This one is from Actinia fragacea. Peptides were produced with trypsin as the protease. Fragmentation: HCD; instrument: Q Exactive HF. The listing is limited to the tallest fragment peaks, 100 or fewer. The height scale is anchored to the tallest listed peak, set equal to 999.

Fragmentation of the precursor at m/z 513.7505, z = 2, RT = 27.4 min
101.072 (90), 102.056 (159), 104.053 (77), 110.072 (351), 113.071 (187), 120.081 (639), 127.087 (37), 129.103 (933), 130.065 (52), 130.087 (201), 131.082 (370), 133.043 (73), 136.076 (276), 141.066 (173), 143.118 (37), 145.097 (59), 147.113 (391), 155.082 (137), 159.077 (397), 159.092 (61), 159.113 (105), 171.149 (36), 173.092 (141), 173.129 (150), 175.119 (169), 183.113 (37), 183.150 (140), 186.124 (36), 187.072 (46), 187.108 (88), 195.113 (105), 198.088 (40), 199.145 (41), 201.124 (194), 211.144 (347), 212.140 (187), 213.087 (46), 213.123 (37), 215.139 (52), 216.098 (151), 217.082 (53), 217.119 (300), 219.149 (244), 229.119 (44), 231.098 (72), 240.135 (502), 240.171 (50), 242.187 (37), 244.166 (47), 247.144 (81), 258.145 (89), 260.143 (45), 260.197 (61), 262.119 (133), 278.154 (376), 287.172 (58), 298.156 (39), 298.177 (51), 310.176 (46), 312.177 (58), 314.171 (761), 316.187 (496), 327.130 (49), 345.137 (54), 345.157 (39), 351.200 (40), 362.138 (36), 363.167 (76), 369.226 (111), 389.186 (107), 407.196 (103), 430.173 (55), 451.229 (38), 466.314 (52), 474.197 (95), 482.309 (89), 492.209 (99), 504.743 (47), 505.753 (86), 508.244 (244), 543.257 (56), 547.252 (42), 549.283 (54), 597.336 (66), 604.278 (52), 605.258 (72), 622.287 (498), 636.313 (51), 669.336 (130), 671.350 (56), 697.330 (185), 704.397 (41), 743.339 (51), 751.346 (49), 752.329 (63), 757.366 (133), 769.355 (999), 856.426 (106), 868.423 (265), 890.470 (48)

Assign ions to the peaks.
{"102.06": "immonium E", "104.05": "immonium M", "120.08": "immonium F", "129.10": "y1-H2O+", "130.09": "y1-NH3+", "131.08": "a2+", "141.07": "b2-H2O+", "147.11": "y1+", "159.08": "b2+", "240.14": "b3-H2O+", "258.15": "b3+", "260.14": "y2-H2O+", "278.15": "y2+", "345.16": "internal-FNT-H2O", "362.14": "internal-TEM", "363.17": "internal-FNT", "389.19": "y3-H2O+", "407.20": "y3+", "492.21": "internal-FNTE", "504.74": "prec-H2O++", "508.24": "y4+", "604.28": "y5-H2O+", "605.26": "y5-NH3+", "622.29": "y5+", "751.35": "y6-H2O+", "752.33": "y6-NH3+", "769.36": "y6+", "868.42": "y7+"}

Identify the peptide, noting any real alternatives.
GTVFNTEMK
How sure: 0.99
Alternatives: none close

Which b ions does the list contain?
b2 and b3.

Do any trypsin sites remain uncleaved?
No site was missed.

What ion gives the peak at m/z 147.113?
The ion at m/z 147.113 is y1+, corresponding to the last residue (K), charge 1+.

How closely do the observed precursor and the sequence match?
Error in ppm: +1.2 (calculated m/z 513.7499).